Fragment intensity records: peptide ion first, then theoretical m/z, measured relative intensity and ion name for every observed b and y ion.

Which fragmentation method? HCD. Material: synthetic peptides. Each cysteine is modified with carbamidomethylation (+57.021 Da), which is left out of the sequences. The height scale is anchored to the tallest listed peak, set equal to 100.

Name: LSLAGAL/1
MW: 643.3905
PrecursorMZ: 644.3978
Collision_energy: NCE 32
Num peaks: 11
132.102 31 y1
201.123 97 b2
203.139 53 y2
260.160 34 y3
314.207 100 b3
331.198 59 y4
385.245 53 b4
442.266 28 b5
444.282 31 y5
513.303 44 b6
531.314 12 y6

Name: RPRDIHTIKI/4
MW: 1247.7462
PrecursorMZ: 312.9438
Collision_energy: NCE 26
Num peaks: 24
132.102 9 y1
187.144 9 y3^2+
205.635 3 b3^2+
237.668 3 y4^2+
254.161 4 b2
259.149 14 b6^3+
260.197 27 y2
263.148 100 b4^2+
292.831 6 b7^3+
306.197 5 y5^2+
319.690 14 b5^2+
330.526 3 b8^3+
362.739 3 y6^2+
364.889 2 y9^3+
373.224 29 b9^3+
373.281 7 y3
388.220 34 b6^2+
438.744 18 b7^2+
474.329 5 y4
495.286 15 b8^2+
498.303 1 y8^2+
525.289 4 b4
611.388 2 y5
638.373 2 b5

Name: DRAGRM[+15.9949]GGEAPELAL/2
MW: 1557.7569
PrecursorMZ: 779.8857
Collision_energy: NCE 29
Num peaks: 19
132.102 4 y1
203.139 12 y2
272.135 10 b2
316.223 3 y3
343.172 3 b3
473.712 18 b9^2+
509.230 11 b10^2+
542.318 24 y5
556.295 7 b5
557.757 1 b11^2+
613.356 13 y6
622.278 46 b12^2+
644.322 2 y13^2+
678.820 19 b13^2+
714.338 26 b14^2+
722.372 100 y14^2+
856.441 1 y9
946.416 2 b9
1287.636 2 y13